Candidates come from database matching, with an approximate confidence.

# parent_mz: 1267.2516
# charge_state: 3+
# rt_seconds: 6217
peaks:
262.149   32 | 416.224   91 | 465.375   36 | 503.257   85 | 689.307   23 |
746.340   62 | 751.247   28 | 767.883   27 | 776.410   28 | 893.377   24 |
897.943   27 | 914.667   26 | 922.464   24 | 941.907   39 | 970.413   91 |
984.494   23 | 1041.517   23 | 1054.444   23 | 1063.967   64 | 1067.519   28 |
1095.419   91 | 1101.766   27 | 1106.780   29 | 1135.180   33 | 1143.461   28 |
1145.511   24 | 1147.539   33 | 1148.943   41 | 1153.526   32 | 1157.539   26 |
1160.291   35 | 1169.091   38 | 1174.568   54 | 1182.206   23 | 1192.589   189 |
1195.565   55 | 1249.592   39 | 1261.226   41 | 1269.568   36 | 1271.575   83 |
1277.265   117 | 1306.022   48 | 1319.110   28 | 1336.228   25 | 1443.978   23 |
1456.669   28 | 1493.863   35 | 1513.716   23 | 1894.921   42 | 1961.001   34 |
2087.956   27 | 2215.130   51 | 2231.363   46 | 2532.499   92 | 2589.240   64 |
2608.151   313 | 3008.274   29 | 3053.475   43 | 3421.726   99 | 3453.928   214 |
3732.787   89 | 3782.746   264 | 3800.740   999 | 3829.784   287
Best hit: SAVSPSTFNTSIPTNAVSVVSSVDSAQASDM[Oxidation]GGESPGSR, 60%
Assignments: 2608.151 [y27]; 1192.589 [b12]; 970.413 [y20^2]; 1095.419 [y11]; 416.224 [y4]; 503.257 [y5]; 746.340 [y8]; 1174.568 [b12-H2O]; 2215.130 [b23-H2O]; 262.149 [y2]; 893.377 [y9]; 1054.444 [y22-H2O^2]

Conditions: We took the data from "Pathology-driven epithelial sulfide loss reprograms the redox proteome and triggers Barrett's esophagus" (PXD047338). Taxon: Homo sapiens. Experimental condition: material: esophageal biopsy. The protease used was trypsin. Instrument = timsTOF Pro 2.